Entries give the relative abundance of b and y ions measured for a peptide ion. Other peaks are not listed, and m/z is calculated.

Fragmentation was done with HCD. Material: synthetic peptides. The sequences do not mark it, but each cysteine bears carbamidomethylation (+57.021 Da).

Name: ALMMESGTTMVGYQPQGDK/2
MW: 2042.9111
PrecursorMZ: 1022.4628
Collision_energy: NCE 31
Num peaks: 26
147.113 3 y1
185.128 17 b2
262.140 2 y2
316.169 24 b3
319.161 12 y3
447.209 6 b4
447.220 6 y4
544.273 100 y5
576.252 3 b5
663.284 1 b6
672.331 8 y6
821.353 2 b8
835.394 6 y7
892.416 36 y8
922.401 2 b9
991.484 25 y9
1053.441 1 b10
1122.525 10 y10
1223.573 10 y11
1324.620 4 y12
1372.595 1 b13
1381.642 9 y13
1468.674 12 y14
1597.706 5 b15
1597.716 5 y15
1728.757 1 y16

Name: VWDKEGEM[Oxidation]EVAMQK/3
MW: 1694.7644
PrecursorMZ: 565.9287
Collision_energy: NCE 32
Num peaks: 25
147.113 35 y1
275.171 31 y2
286.155 32 b2
401.182 2 b3
406.212 34 y3
422.695 3 b7²⁺
426.701 5 y7²⁺
477.249 65 y4
496.213 4 b8²⁺
560.734 7 b9²⁺
576.317 27 y5
648.302 37 y11²⁺
658.320 2 b5
705.360 26 y6
705.816 100 y12²⁺
715.341 2 b6
798.855 65 y13²⁺
844.384 11 b7
852.395 11 y7
981.438 3 y8
1038.459 29 y9
1120.462 9 b9
1167.502 21 y10
1295.597 4 y11
1410.624 2 y12

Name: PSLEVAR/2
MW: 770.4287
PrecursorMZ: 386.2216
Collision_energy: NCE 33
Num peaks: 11
175.119 22 y1
185.092 20 b2
246.156 4 y2
294.179 1 y5²⁺
298.176 2 b3
345.224 17 y3
427.219 3 b4
474.267 27 y4
526.287 1 b5
587.351 43 y5
674.383 100 y6